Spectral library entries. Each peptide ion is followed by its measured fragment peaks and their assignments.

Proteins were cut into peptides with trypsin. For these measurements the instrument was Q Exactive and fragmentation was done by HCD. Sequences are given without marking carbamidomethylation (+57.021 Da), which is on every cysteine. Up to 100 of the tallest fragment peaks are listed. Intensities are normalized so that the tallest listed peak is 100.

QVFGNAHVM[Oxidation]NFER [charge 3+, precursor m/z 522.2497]
(110.072, 24) immonium H
(120.081, 100) immonium F
(129.066, 3)
(129.102, 21)
(136.076, 5)
(138.091, 3)
(143.118, 44)
(155.118, 6)
(157.134, 2)
(158.093, 3) y1-NH3
(159.076, 2)
(172.071, 2) internal-GN
(173.128, 11)
(175.119, 21) y1
(177.103, 2) internal-FG-CO
(182.129, 34)
(183.113, 50)
(183.129, 3)
(183.148, 4)
(185.128, 3)
(186.087, 2) internal-NA
(186.123, 3)
(187.072, 2)
(200.139, 35) a2
(201.086, 3)
(201.123, 7)
(205.097, 4) internal-FG
(209.103, 7) internal-AH
(210.123, 12) b2-H2O
(211.107, 6) b2-NH3
(214.155, 7)
(228.134, 7) b2
(242.186, 15)
(258.145, 10)
(270.107, 5)
(286.139, 45)
(319.138, 6) internal-FGN
(352.174, 2)
(354.682, 10)
(356.208, 4)
(357.175, 16)
(368.678, 9) b7-H2O(2+)
(380.167, 6) internal-GNAH
(390.176, 3) internal-FGNA
(404.217, 5)
(413.219, 2)
(416.263, 2)
(442.720, 2) y7-CH4SO(2+)
(443.225, 5)
(451.236, 5) y3
(470.284, 7)
(474.721, 16) y7(2+)
(478.743, 2)
(479.234, 6)
(487.298, 2)
(494.909, 9)
(495.245, 12)
(499.240, 3)
(510.238, 8) y8(2+)
(516.246, 11) p-H2O(3+)
(516.579, 18) p-NH3(3+)
(527.235, 10)
(528.245, 2)
(535.261, 4) y9-CH4SO(2+)
(549.249, 2) b10-NH3(2+)
(555.768, 2)
(563.775, 14) y10-CH4SO(2+)
(567.264, 7) y9(2+)
(572.352, 2)
(587.263, 8) y10-NH3(2+)
(588.312, 2)
(589.311, 3)
(595.771, 49) y10(2+)
(598.305, 2)
(599.293, 13) b6-H2O
(601.256, 2)
(626.301, 6)
(628.793, 3)
(629.300, 3)
(637.305, 27) y11-CH4SO(2+)
(648.308, 28) y5-CH4SO
(660.797, 6) y11-NH3(2+)
(669.304, 34) y11(2+)
(685.440, 2)
(686.836, 2)
(687.368, 2)
(711.413, 5)
(712.305, 15) y5
(736.348, 4) b7-H2O
(747.376, 19) y6-CH4SO
(756.476, 3)
(774.410, 23)
(802.445, 2)
(811.379, 18) y6
(816.428, 2)
(843.470, 7)
(857.490, 2)
(884.445, 5)
(887.496, 5)
(948.428, 9) y7
How sure: 0.99

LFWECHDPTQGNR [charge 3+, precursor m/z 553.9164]
(120.081, 100) immonium F
(129.102, 38)
(130.086, 8)
(132.066, 34)
(136.076, 26)
(143.118, 20)
(147.112, 16)
(157.097, 5)
(157.134, 15)
(159.077, 7)
(159.092, 16) immonium W
(165.102, 9)
(171.112, 12)
(173.128, 9)
(175.119, 21) y1
(177.102, 9)
(183.148, 5)
(185.092, 11)
(185.129, 11)
(185.165, 3)
(186.088, 4)
(186.123, 10)
(187.071, 8)
(187.144, 8)
(197.128, 7)
(199.180, 4)
(200.139, 11)
(201.123, 10)
(203.102, 75)
(209.140, 8)
(211.144, 9)
(213.158, 6)
(215.139, 8)
(219.149, 10)
(228.134, 5)
(229.118, 4)
(231.097, 33)
(233.130, 4)
(233.164, 46) a2
(237.136, 7)
(242.150, 4)
(247.144, 11)
(248.139, 4)
(248.162, 4)
(261.159, 10) b2
(263.139, 9)
(276.135, 4)
(316.131, 3)
(345.140, 33)
(346.181, 7) y3
(347.229, 3)
(396.204, 4)
(434.262, 8)
(460.289, 8)
(474.244, 4) y4
(502.745, 4)
(531.327, 18)
(542.734, 9) y9(2+)
(547.344, 14)
(567.295, 10)
(575.300, 4) y5
(587.285, 10)
(601.323, 7)
(607.252, 4) y10(2+)
(630.393, 14)
(646.350, 10)
(648.392, 44)
(652.338, 4)
(672.342, 49) y6
(678.393, 4)
(691.785, 10) y11-NH3(2+)
(700.288, 24) y11(2+)
(700.792, 29) y11(2+) 13C
(721.394, 3)
(728.240, 8)
(741.394, 15)
(747.405, 15)
(751.405, 7)
(758.452, 10)
(761.474, 18)
(773.827, 13) y12(2+)
(783.508, 9)
(787.363, 17) y7
(788.377, 8)
(800.380, 7)
(801.379, 8)
(804.420, 4)
(812.429, 13)
(844.440, 5)
(847.447, 4)
(858.496, 13)
(860.486, 14)
(861.469, 9)
(864.483, 4)
(866.441, 7)
(875.518, 57)
(902.448, 4)
(935.525, 12)
(946.558, 9)
(1084.460, 3) y9
How sure: 0.99

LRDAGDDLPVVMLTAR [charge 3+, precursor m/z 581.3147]
(120.081, 34)
(127.087, 3) b2-NH3(2+)
(129.102, 24)
(130.065, 3)
(130.086, 7)
(136.076, 20)
(141.102, 9)
(143.118, 18)
(147.112, 8)
(157.133, 10)
(159.077, 6)
(159.092, 10)
(159.113, 100)
(169.097, 9)
(169.133, 22)
(171.112, 7)
(173.128, 7)
(175.119, 25) y1
(183.113, 7)
(183.149, 4)
(185.129, 7)
(185.165, 77)
(187.107, 21)
(187.144, 6)
(197.128, 21)
(199.108, 3)
(199.180, 8)
(200.139, 18)
(201.124, 11)
(211.144, 7)
(213.159, 26)
(214.156, 7)
(215.139, 7)
(216.097, 4)
(227.102, 6)
(228.134, 10)
(229.118, 10)
(233.165, 8)
(242.150, 3)
(243.132, 5)
(244.093, 4) internal-DAG
(245.129, 3)
(273.119, 4)
(282.181, 8)
(288.203, 4)
(296.197, 8) internal-PVV
(301.114, 21)
(328.186, 25)
(347.204, 8) y3
(372.171, 3) b7(2+)
(411.224, 7)
(414.197, 15)
(421.248, 6)
(441.271, 3)
(443.761, 13) y8(2+)
(460.287, 17) y4
(462.271, 24)
(465.269, 3)
(468.247, 15)
(477.238, 6) b9(2+)
(482.262, 7)
(489.742, 8)
(499.290, 7)
(513.349, 14)
(514.292, 11)
(520.315, 3)
(527.279, 9)
(533.284, 4)
(548.766, 22)
(553.337, 26)
(570.828, 7)
(591.328, 26) y5
(622.299, 24)
(628.307, 4) b6
(629.404, 4)
(646.371, 6)
(690.396, 48) y6
(713.438, 6)
(721.367, 26)
(728.370, 4)
(743.331, 65) b7
(777.422, 33)
(784.464, 7)
(789.467, 16) y7
(804.476, 7)
(805.411, 3)
(834.448, 17)
(835.463, 6)
(841.490, 38)
(856.414, 47) b8
(886.516, 32) y8
(899.513, 12)
(918.494, 4)
(949.481, 88)
(1027.567, 33)
(1052.530, 9) b10
(1062.563, 7)
(1063.561, 8)
(1140.652, 9)
(1242.755, 3)
How sure: 0.99